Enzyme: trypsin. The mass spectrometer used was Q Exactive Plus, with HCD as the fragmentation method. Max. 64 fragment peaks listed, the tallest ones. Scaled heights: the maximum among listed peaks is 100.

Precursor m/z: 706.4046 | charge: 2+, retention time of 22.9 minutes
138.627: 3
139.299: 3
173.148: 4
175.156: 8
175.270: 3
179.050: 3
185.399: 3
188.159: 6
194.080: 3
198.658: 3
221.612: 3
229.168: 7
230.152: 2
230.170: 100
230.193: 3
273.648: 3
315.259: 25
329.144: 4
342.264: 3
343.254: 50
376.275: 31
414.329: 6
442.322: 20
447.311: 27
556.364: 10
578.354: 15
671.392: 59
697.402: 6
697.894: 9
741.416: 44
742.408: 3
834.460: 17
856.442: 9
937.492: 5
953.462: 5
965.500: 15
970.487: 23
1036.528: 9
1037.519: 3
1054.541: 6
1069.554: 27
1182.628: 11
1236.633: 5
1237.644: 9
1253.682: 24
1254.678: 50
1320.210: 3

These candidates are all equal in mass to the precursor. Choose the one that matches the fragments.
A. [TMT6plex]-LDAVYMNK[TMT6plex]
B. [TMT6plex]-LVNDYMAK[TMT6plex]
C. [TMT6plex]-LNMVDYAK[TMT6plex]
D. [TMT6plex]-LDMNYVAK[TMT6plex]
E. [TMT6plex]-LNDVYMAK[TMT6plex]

Answer: B ([TMT6plex]-LVNDYMAK[TMT6plex]). Counting the matched b and y ions gives 4 for A, 14 for B, 6 for C, 6 for D and 10 for E.

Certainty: secure
Ions assigned: 230.170 -> tag ion; 315.259 -> a1; 329.144 -> int(VND); 343.254 -> b1; 376.275 -> y1; 414.329 -> a2; 442.322 -> b2; 447.311 -> y2; 556.364 -> b3; 578.354 -> y3; 671.392 -> b4; 697.402 -> prec-H2O^2; 697.894 -> prec-NH3^2; 741.416 -> y4; 834.460 -> b5; 856.442 -> y5; 953.462 -> y6-NH3; 965.500 -> b6; 970.487 -> y6; 1036.528 -> b7; 1069.554 -> y7